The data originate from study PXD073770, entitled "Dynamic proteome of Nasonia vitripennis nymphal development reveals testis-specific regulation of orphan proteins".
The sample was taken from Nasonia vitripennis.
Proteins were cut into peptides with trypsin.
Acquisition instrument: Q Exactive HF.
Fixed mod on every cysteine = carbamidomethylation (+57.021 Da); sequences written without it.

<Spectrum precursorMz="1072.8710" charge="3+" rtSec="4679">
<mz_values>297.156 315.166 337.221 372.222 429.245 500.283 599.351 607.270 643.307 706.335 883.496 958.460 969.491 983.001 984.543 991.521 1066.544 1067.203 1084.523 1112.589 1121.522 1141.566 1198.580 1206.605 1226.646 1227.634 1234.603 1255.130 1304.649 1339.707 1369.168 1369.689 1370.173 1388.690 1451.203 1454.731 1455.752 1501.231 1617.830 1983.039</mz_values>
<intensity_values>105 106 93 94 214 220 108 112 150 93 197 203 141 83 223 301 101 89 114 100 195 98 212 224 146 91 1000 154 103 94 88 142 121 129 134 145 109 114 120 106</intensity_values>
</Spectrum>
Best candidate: IRSEGNVSDYLPGPIYDLNQTGQVVAGPGAK picked at isotope +1
Estimated probability: 0.70
Not ruled out: IRSEGNVSDYLPGPIYDLN[Deamidated]QTGQVVAGPGAK [0.15]
Deamidation and a 13C precursor both add about 1 Da.
Precursor neutral mass: 3215.591 Da (M+1 peak)
What each peak is for the first candidate:
372.222	y4
429.245	y5
500.283	y6
599.351	y7
883.496	y10
984.543	y11
1112.589	y12
1226.646	y13
1617.830	y16
991.521	y20++
958.460	b9
1121.522	b10
1234.603	b11
1388.690	b13
983.001	y20-NH3++
1206.605	a11
1066.544	prec-H2O+++
643.307	PGPIYD internal